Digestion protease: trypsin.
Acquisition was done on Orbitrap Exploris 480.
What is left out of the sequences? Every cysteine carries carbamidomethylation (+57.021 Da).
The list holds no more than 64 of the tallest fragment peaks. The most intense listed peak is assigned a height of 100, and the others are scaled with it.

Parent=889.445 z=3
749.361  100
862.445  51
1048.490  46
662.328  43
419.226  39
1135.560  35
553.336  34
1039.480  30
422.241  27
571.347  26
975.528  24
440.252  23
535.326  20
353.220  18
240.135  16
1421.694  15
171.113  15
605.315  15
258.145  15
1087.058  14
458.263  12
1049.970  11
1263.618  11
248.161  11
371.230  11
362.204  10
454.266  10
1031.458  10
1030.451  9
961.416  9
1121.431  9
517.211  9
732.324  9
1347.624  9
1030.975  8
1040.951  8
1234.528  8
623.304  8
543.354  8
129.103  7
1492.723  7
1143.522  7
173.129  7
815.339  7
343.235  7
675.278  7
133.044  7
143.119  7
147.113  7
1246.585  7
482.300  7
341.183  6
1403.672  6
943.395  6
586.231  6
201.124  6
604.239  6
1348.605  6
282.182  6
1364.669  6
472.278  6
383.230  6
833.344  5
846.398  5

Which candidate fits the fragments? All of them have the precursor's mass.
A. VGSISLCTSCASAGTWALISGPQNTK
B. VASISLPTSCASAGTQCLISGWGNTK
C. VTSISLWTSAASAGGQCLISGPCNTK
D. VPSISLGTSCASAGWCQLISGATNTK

B fits best. b and y ions that find a matching peak: 3 for A, 19 for B, 6 for C and 3 for D.

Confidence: very strong, 99%
Fragment matches: 147.113 -> y1+ +K; 248.161 -> y2+ +T; 362.204 -> y3+ +N; 419.226 -> y4+ +G; 662.328 -> y6+ +GW; 749.361 -> y7+ +S; 862.445 -> y8+ +I; 975.528 -> y9+ +L; 1135.560 -> y10+ +C; 1263.618 -> y11+ +Q; 1364.669 -> y12+ +T; 1421.694 -> y13+ +G; 1492.723 -> y14+ +A; 1048.490 -> y20++; 171.113 -> b2+ +VA; 258.145 -> b3+ +S; 371.230 -> b4+ +I; 458.263 -> b5+ +S; 571.347 -> b6+ +L; 129.103 -> y1-H2O+; 1246.585 -> y11-NH3+; 623.304 -> y11-H2O++; 1039.480 -> y20-H2O++; 240.135 -> b3-H2O+; 353.220 -> b4-H2O+; 440.252 -> b5-H2O+; 553.336 -> b6-H2O+; 143.119 -> a2+; 343.235 -> a4+; 543.354 -> a6+; 173.129 -> int(SI-CO); 201.124 -> int(SI); 517.211 -> int(PTSCA); 604.239 -> int(PTSCAS); 133.044 -> imm. C(cam)